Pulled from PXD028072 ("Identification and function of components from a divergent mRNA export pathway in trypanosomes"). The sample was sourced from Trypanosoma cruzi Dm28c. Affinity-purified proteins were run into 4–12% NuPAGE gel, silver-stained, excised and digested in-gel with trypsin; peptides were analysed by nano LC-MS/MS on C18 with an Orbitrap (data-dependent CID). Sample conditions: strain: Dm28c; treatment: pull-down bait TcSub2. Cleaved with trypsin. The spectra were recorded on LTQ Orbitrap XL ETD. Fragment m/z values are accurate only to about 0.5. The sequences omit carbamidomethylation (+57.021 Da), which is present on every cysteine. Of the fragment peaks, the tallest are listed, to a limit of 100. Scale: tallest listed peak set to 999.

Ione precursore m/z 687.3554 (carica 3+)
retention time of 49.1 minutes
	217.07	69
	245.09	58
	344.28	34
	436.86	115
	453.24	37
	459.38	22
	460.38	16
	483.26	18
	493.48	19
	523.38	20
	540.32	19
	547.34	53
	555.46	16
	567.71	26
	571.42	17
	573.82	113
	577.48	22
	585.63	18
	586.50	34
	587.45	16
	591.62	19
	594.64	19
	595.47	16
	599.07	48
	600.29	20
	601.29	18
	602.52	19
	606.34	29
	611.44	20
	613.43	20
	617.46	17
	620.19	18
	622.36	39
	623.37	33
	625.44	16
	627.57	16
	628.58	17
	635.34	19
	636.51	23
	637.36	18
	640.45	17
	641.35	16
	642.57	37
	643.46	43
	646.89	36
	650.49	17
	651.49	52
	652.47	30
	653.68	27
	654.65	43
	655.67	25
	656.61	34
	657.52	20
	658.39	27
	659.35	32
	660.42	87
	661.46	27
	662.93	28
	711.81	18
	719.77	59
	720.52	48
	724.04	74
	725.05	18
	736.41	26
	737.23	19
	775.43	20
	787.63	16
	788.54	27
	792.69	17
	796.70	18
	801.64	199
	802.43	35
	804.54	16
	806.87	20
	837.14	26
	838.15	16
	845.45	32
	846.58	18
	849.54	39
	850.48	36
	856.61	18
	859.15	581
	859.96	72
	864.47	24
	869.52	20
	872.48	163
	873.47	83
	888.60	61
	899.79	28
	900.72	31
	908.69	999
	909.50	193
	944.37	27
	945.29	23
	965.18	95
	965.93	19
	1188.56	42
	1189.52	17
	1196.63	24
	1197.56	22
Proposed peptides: {"MLVDYNKPNLPDLGQQSK": 0.99}
Mods: none | Precursor mass error: +1.7 ppm | Intensity explained: 53% | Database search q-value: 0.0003 | Protein match: Squalene monooxygenase (TCDM_04105, V5BRL1) | Residues: 280-297 | Taxon: Trypanosoma cruzi | Order not fixed by the main ion series: P8-L10, P11-D12, G14-K18
What each peak is: y16++ at 908.69, y15++ at 859.15, y14++ at 801.64, y8 at 872.48, y8++ at 436.86, y17++ at 965.18, y6 at 660.42, y8 isotope at 873.47, b2 at 245.09, y5 at 547.34, b10 at 1188.56, b5 at 622.36, b3 at 344.28, y12++ at 662.93, y6 isotope at 661.46, b6 at 736.41, y11 at 1196.63, b7 at 864.47, b4 at 459.38, y11 isotope at 1197.56, b10 isotope at 1189.52